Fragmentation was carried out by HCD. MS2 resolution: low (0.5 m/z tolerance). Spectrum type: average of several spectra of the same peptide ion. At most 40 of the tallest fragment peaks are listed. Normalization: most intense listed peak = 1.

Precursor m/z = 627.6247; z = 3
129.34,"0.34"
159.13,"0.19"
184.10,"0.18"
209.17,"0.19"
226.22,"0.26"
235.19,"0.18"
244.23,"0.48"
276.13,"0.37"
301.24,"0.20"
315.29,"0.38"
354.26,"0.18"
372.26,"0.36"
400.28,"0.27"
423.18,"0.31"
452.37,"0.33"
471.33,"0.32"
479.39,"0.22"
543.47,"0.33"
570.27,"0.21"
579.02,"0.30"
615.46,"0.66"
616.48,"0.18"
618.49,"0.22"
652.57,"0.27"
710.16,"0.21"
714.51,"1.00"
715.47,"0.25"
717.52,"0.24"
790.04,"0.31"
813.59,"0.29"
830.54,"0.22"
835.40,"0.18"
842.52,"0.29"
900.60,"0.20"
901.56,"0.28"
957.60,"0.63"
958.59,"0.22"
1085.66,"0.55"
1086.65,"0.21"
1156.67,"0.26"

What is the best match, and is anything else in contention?
GSGTC(cam)DFAGAGSVVYHAPK
Confidence: 0.99

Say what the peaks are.
184.10 (b3-H2O); 226.22 (y2-H2O); 244.23 (y2); 315.29 (y3); 452.37 (y4); 479.39 (y9²⁺); 543.47 (y11²⁺); 579.02 (y12²⁺); 615.46 (y5); 616.48 (y5 isotope); 652.57 (y13²⁺); 710.16 (y14²⁺); 714.51 (y6); 790.04 (y15²⁺); 813.59 (y7); 835.40 (b9-H2O); 900.60 (y8); 957.60 (y9); 958.59 (y9 isotope); 1085.66 (y11); 1086.65 (y11 isotope); 1156.67 (y12)

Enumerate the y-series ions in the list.
y2, y3, y4, y5, y6, y7, y8, y9, y11, y12, y13, y14 and y15.

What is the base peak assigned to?
That peak, m/z 714.51, is y6: the last 6 residues (VYHAPK), charge 1+.

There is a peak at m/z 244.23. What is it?
That's y2 at m/z 244.23, in other words the last 2 residues (PK), charge 1+.